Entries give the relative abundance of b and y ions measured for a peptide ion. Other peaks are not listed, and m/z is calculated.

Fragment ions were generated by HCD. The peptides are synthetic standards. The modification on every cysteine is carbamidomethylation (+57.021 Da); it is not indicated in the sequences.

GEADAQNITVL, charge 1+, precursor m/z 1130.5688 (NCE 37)
187.071[100.0] = b(2)
258.108[67.0] = b(3)
373.135[51.0] = b(4)
444.173[40.0] = b(5)
572.231[20.0] = b(6)
686.274[7.0] = b(7)
799.358[10.0] = b(8)

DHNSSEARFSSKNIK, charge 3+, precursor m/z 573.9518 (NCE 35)
147.113[31.0] = y(1)
253.093[100.0] = b(2)
260.197[12.0] = y(2)
367.136[13.0] = b(3)
374.240[7.0] = y(3)
449.194[2.0] = b(8)++
454.168[5.0] = b(4)
525.806[26.0] = y(9)++
609.760[3.0] = b(11)++
633.844[9.0] = y(11)++
670.243[4.0] = b(6)
673.808[16.0] = b(12)++
677.360[33.0] = y(12)++
730.829[15.0] = b(13)++
734.381[82.0] = y(13)++
787.371[5.0] = b(14)++
823.467[3.0] = y(7)

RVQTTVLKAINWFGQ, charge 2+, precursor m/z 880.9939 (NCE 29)
147.076[39.0] = y(1)
204.098[13.0] = y(2)
256.177[6.0] = b(2)
351.166[22.0] = y(3)
384.235[10.0] = b(3)
499.311[19.0] = b(9)++
537.246[25.0] = y(4)
555.853[14.0] = b(10)++
586.331[15.0] = b(5)
612.875[15.0] = b(11)++
651.289[19.0] = y(5)
685.399[53.0] = b(6)
705.914[44.0] = b(12)++
764.373[9.0] = y(6)
779.449[49.0] = b(13)++
798.483[100.0] = b(7)
807.959[27.0] = b(14)++
835.410[12.0] = y(7)
926.578[70.0] = b(8)
963.505[14.0] = y(8)
997.615[36.0] = b(9)
1076.589[16.0] = y(9)
1110.699[64.0] = b(10)
1224.742[45.0] = b(11)
1410.822[5.0] = b(12)

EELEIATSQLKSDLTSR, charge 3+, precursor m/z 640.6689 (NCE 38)
175.119[18.0] = y(1)
259.092[62.0] = b(2)
262.151[9.0] = y(2)
296.158[6.0] = y(5)++
363.199[12.0] = y(3)
372.177[11.0] = b(3)
403.722[7.0] = y(7)++
460.264[5.0] = y(8)++
476.283[66.0] = y(4)
524.293[2.0] = y(9)++
567.809[26.0] = y(10)++
591.310[23.0] = y(5)
618.333[35.0] = y(11)++
653.852[50.0] = y(12)++
678.342[99.0] = y(6)
710.394[22.0] = y(13)++
774.915[8.0] = y(14)++
806.437[100.0] = y(7)
831.457[6.0] = y(15)++
919.521[64.0] = y(8)
1047.579[18.0] = y(9)
1134.611[32.0] = y(10)
1235.659[20.0] = y(11)
1306.696[16.0] = y(12)
1419.780[1.0] = y(13)

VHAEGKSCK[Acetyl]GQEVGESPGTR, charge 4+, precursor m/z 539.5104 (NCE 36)
175.119[9.0] = y(1)
215.624[37.0] = y(4)++
237.135[61.0] = b(2)
259.140[11.0] = y(5)++
276.167[1.0] = y(2)
308.172[17.0] = b(3)
333.188[22.0] = y(3)
408.865[1.0] = b(11)+++
430.241[83.0] = y(4)
435.200[2.0] = b(8)++
437.214[12.0] = b(4)
494.236[4.0] = b(5)
517.273[58.0] = y(5)
520.253[6.0] = b(9)++
530.257[2.0] = y(10)++
548.764[7.0] = b(10)++
612.793[20.0] = b(11)++
622.331[4.0] = b(6)
646.315[18.0] = y(6)
677.314[33.0] = b(12)++
703.337[100.0] = y(7)
726.849[1.0] = b(13)++
755.359[5.0] = b(14)++
802.405[7.0] = y(8)
869.393[1.0] = b(8)
1039.499[2.0] = b(9)
1096.520[2.0] = b(10)

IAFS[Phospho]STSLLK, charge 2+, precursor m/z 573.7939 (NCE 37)
147.113[93.0] = y(1)
185.128[100.0] = b(2)
260.197[63.0] = y(2)
373.281[33.0] = y(3)
460.313[42.0] = y(4)
561.361[26.0] = y(5)
648.393[47.0] = y(6)
815.391[33.0] = y(7)
1033.497[14.0] = y(9)